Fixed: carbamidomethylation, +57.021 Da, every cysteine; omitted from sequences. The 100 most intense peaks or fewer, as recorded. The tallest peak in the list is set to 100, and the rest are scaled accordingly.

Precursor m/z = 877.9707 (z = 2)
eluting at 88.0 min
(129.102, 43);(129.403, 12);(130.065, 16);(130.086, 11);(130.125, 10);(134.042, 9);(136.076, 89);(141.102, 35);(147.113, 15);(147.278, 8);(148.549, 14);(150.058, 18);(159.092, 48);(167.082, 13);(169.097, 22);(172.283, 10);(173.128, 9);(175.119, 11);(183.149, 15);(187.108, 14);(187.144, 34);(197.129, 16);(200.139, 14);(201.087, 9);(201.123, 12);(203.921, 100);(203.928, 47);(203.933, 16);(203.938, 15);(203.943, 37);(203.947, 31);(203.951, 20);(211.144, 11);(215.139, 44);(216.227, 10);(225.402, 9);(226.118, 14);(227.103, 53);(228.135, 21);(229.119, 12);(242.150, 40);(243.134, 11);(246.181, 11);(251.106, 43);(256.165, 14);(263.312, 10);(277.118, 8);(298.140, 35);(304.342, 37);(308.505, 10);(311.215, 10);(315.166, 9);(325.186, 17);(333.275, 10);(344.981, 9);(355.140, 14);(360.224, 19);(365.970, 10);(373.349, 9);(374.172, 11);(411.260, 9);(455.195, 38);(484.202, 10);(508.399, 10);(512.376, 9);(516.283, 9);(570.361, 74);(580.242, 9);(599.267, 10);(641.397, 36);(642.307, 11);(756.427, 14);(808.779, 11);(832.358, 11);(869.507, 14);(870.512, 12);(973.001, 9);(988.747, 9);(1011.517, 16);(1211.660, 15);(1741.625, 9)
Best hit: APEFVDNLIDAPINVK
Assignment confidence: 99%
Theoretical neutral mass: 1753.9251 Da | Mass error: +1.0 ppm | Share of listed intensity explained: 22% | Bonds covered: 10 of 15 | Measured neutral mass: 1753.927 Da | Residues whose order the peaks leave open: A1-P2, F4-V5, D6-L8, P12-I13
Peak identities: 147.113 y1; 246.181 y2; 360.224 y3; 570.361 y5; 641.397 y6; 756.427 y7; 869.507 y8; 1211.660 y11; 169.097 b2; 298.140 b3; 129.102 y1-H2O; 130.086 y1-NH3; 141.102 a2; 870.512 y8 M+1

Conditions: Digestion enzyme: trypsin. What were the spectra measured on? Q Exactive.